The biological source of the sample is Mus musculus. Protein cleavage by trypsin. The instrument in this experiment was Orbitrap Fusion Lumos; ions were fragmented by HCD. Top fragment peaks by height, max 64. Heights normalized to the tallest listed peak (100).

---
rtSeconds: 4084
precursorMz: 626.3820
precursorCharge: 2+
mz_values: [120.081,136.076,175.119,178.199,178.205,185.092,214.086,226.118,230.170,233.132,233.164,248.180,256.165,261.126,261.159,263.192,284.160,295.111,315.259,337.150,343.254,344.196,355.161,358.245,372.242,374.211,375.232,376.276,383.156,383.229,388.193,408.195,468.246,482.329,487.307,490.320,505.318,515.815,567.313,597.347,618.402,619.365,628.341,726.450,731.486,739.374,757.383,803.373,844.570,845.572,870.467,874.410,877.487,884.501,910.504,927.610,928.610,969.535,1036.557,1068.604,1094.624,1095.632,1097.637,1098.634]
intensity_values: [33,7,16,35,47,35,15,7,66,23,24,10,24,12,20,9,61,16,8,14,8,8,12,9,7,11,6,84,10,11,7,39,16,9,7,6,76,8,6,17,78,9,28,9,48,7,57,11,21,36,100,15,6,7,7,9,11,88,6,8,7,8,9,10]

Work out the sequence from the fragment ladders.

The precursor is at m/z 626.3820, its charge is 2+, and its neutral mass is 1250.749 Da.

y series from the C-terminal end, starting value H2O + H+ (19.018):
y1 376.276: +357.258 = K(+229.16)
y2 505.318: +129.042 = E
y3 618.402: +113.084 = L/I
y4 731.486: +113.084 = L/I
y5 844.570: +113.084 = L/I
End of the y ladder to MH+: 407.19 = an unresolved gap

b series (read from the N-terminus; start 1.007, a proton):
b2 261.159: +260.152 = a gap that fits F + L/I (order open)
b3 408.195: +147.036 = M(+15.99)

What the steps support is (260.152 Da)M(ox)LLLEK(tmt); they leave the rest open. Mass does not tell L from I, so L stands for either.

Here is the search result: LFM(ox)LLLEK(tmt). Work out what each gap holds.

- LF: calculated 260.152, observed 260.152
Total: 1250.751 Da calculated, 1250.749 Da from the precursor.

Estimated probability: 0.99
Labelled peaks: 120.081 -> imm F, 230.170 -> intact tag, 233.164 -> a2, 261.159 -> b2, 344.196 -> b3-64, 374.211 -> int. M(ox)LL, 376.276 -> y1, 408.195 -> b3, 487.307 -> y2-18, 505.318 -> y2, 618.402 -> y3, 731.486 -> y4, 844.570 -> y5, 927.610 -> y6-64